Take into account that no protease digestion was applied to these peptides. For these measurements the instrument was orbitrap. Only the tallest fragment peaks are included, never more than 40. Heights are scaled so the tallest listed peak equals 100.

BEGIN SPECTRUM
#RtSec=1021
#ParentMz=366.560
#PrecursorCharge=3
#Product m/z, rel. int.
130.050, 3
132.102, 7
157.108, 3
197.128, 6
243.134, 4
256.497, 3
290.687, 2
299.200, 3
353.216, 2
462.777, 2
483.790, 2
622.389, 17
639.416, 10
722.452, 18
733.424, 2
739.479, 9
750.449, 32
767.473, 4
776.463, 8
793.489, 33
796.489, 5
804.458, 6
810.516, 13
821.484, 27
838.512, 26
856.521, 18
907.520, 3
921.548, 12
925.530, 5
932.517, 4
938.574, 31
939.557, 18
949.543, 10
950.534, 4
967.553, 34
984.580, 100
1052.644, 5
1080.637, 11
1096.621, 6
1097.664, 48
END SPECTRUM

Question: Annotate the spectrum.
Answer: 132.102 y1 +L, 157.108 b2++ +RR, 639.416 b5 +VAR, 767.473 b6 +Q, 838.512 b7 +A, 483.790 b8++ +Q, 243.134 y2-NH3, 462.777 y8-NH3++, 622.389 b5-NH3, 750.449 b6-NH3, 821.484 b7-NH3, 949.543 b8-NH3, 739.479 a6, 810.516 a7, 1097.664 precursor

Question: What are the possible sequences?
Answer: RRVARQAQL
How sure: 99%
Runners-up: none found

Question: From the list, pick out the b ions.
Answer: b2, b5, b6, b7 and b8.

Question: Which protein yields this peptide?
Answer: SH3 domain-binding protein 5 (SH3BP5, O60239), residues 105 to 113.